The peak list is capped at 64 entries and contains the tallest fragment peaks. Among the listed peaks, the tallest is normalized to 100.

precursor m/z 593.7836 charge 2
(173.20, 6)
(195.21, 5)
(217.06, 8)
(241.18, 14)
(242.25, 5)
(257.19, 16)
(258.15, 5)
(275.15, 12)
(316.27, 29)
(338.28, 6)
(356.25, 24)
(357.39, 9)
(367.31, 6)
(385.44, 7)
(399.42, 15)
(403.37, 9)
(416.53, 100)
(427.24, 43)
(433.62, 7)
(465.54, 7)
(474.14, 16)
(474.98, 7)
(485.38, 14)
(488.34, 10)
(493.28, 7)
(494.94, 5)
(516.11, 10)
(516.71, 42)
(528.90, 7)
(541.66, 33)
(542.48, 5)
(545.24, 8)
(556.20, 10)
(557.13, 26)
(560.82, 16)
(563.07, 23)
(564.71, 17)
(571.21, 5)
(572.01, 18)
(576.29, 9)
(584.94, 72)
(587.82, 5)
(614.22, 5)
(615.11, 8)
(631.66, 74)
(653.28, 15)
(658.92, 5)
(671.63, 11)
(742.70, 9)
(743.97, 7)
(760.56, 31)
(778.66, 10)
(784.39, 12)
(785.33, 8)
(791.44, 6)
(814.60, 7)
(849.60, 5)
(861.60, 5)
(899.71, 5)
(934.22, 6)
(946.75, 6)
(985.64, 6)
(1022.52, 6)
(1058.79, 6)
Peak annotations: 275.15 y2, 403.37 y3, 516.71 y4, 631.66 y5, 316.27 y5^2+, 760.56 y6, 416.53 y7^2+, 946.75 y8, 474.14 y8^2+, 241.18 b2, 356.25 b3, 427.24 b4, 556.20 b5, 784.39 b7, 257.19 y2-18, 385.44 y3-18, 814.60 y7-17, 338.28 b3-18, 653.28 b6-18, 1022.52 b9-18, 584.94 precursor-18^2+, 785.33 b7 13C
ID: (pyro)-QEDAEDLQKK
Match confidence: 0.99
Competing matches: none in contention
Modified residues: cyclisation to pyroglutamate on the N-terminus
Precursor error: +1.1 ppm
Neutral mass: 1185.553 Da
Residues the ladder does not order: Q1-E2

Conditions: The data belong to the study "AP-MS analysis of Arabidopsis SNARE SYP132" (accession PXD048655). The sample was obtained from Arabidopsis thaliana. Sample conditions: material: plasma membrane fraction, GFP-trap co-immunoprecipitate. The protease here was trypsin. The mass spectrometer used was LTQ Orbitrap Elite, with CID as the fragmentation method. Fragment tolerance: 0.5 m/z.